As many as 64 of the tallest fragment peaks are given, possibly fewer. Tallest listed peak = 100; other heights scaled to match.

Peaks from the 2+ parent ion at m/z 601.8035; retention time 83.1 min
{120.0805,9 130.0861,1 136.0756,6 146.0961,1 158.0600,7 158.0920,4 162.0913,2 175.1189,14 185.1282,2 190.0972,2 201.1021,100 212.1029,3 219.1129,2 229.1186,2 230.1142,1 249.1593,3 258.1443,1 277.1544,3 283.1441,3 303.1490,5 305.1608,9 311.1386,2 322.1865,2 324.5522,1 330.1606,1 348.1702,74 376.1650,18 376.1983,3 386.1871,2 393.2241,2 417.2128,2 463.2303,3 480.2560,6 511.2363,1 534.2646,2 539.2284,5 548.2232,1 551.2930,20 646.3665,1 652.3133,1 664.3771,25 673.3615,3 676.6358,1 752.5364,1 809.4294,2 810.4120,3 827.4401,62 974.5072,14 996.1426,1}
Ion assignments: 175.1189 is y(1); 322.1865 is y(2); 393.2241 is y(3); 480.2560 is y(4); 551.2930 is y(5); 664.3771 is y(6); 827.4401 is y(7); 974.5072 is y(8); 376.1650 is b(2); 539.2284 is b(3); 652.3133 is b(4); 158.0920 is y(1)-NH3; 305.1608 is y(2)-NH3; 376.1983 is y(3)-NH3; 463.2303 is y(4)-NH3; 534.2646 is y(5)-NH3; 646.3665 is y(6)-H2O; 809.4294 is y(7)-H2O; 810.4120 is y(7)-NH3; 201.1021 is a(1); 348.1702 is a(2); 511.2363 is a(3); 185.1282 is int IA; 212.1029 is int ASA-H2O; 219.1129 is int AF; 230.1142 is int ASA; 249.1593 is int YI-CO; 277.1544 is int YI; 283.1441 is int FY-CO; 311.1386 is int FY; 120.0805 is Imm-F; 136.0756 is Imm-Y
Peptide call: [+42.0106]-WFYIASAFR - confident
Modifications: acetylation on the N-terminus
Mass error: +0.3 ppm

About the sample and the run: The sample was sourced from Homo sapiens. The digestion used trypsin. Fragmentation method: HCD.